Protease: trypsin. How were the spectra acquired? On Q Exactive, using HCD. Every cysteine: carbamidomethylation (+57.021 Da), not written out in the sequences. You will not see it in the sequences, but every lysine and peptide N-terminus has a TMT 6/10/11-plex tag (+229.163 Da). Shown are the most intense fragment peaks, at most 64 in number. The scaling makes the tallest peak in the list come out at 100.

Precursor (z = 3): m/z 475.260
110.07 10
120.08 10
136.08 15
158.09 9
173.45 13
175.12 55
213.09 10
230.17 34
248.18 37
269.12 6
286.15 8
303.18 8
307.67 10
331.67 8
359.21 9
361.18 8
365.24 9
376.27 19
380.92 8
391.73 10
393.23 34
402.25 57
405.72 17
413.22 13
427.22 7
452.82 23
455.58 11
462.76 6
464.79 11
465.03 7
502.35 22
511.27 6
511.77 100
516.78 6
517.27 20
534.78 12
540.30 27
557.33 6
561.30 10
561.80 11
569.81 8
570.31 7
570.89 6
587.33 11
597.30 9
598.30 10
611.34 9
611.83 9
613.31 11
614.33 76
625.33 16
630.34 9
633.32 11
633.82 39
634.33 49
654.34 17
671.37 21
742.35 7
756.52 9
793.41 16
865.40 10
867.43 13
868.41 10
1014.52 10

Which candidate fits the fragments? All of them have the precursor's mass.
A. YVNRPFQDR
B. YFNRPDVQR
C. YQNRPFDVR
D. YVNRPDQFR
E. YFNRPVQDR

Result: B, YFNRPDVQR. Tally of matched b and y ions: 4 for A, 13 for B, 3 for C, 4 for D and 9 for E.

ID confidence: very strong
Fragment matches:
175.12 y1
303.18 y2
402.25 y3
517.27 y4
614.33 y5
307.67 y5^2+
393.23 b1
540.30 b2
654.34 b3
405.72 b4^2+
511.77 b6^2+
561.30 b7^2+
625.33 b8^2+
158.09 y1-NH3
286.15 y2-NH3
597.30 y5-NH3
1014.52 y8-NH3
793.41 b4-NH3
365.24 a1
213.09 internal PD
120.08 F immonium
136.08 Y immonium
230.17 tag ion
561.80 b7^2+ isotope